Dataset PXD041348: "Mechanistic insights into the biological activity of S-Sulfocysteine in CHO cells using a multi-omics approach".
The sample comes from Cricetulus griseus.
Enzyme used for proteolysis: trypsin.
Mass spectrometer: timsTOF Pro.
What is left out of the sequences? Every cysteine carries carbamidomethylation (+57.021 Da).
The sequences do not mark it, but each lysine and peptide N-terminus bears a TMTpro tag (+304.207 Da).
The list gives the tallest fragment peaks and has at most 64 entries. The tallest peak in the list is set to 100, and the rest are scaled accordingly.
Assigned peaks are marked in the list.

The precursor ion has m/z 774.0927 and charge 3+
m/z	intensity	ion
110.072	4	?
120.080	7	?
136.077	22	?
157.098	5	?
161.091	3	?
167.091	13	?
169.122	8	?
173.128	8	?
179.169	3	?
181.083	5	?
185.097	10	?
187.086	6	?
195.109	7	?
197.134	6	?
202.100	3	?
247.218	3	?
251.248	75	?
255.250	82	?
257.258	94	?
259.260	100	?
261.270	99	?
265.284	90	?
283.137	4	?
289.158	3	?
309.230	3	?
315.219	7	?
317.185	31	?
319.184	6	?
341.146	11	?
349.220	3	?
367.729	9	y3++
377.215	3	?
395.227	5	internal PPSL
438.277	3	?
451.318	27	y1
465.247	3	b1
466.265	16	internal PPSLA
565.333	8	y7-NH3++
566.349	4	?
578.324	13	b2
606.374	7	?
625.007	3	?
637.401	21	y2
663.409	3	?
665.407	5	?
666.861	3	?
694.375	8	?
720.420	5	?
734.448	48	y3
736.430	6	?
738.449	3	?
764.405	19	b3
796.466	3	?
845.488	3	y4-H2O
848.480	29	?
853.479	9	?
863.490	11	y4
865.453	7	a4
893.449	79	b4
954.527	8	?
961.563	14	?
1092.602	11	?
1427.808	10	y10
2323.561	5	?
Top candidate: CLWEPPSLAVEPWK
Confidence: 99%
Alternative assignments: none in contention
Monoisotopic mass: 2319.2583 Da | Intensity explained: 25% | Bonds covered: 8 of 13 | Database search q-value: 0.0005